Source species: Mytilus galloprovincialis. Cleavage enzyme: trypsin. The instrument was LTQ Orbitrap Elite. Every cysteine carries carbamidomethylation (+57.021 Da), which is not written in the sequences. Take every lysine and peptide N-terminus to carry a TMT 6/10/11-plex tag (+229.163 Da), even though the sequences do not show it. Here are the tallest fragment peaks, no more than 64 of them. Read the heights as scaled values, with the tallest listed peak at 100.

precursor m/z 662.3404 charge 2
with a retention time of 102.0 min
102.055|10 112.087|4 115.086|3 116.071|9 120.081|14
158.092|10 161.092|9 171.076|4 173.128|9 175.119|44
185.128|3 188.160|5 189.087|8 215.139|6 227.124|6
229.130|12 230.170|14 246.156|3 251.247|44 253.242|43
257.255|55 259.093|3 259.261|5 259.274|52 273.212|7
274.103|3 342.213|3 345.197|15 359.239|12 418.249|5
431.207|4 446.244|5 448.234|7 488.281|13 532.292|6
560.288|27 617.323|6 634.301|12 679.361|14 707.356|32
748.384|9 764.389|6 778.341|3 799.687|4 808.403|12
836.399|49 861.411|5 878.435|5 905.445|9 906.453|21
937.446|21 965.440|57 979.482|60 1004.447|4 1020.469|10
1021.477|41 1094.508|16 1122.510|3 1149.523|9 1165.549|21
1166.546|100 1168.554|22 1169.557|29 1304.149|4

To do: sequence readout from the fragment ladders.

The neutral mass of the precursor (m/z 662.3404, 2+) is 1322.666 Da.

We read the y series from the C-terminus, starting from water plus a proton (19.018):
y1 175.119: +156.101 = R
y2 246.156: +71.037 = A
y3 359.239: +113.083 = L/I
y4 488.281: +129.042 = E
y5 617.323: +129.042 = E
y6 764.389: +147.066 = F
y7 878.435: +114.046 = N
y8 979.482: +101.047 = T
From: last y ion; to: whole peptide (MH+); difference: 344.19 = D with the terminal +229.16

b ladder from the N-terminus, baseline proton = 1.007:
b1 345.197: +344.190 = D with the terminal +229.16
b2 446.244: +101.047 = T
b3 560.288: +114.044 = N
b4 707.356: +147.068 = F
b5 836.399: +129.043 = E
b6 965.440: +129.041 = E
Subtracting water and the last b ion from MH+: 340.22 = an unresolved gap

Match: DTNFEELAR, calculated mass 1322.667 Da. The ladders do not distinguish L from I.

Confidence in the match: almost certain
Matched peaks: {"imm. E": 102.055, "imm. R-NH3": 112.087, "imm. F": 120.081, "y1-NH3": 158.092, "y1": 175.119, "y2-NH3": 229.130, "whole tag": 230.170, "y2": 246.156, "y3-NH3": 342.213, "b1": 345.197, "y3": 359.239, "a2": 418.249, "y7-NH3^2": 431.207, "b2": 446.244, "y4": 488.281, "a3": 532.292, "b3": 560.288, "y5": 617.323, "a4": 679.361, "b4": 707.356, "y6": 764.389, "a5": 808.403, "b5": 836.399, "y7-NH3": 861.411, "y7": 878.435, "a6": 937.446, "b6": 965.440, "y8": 979.482}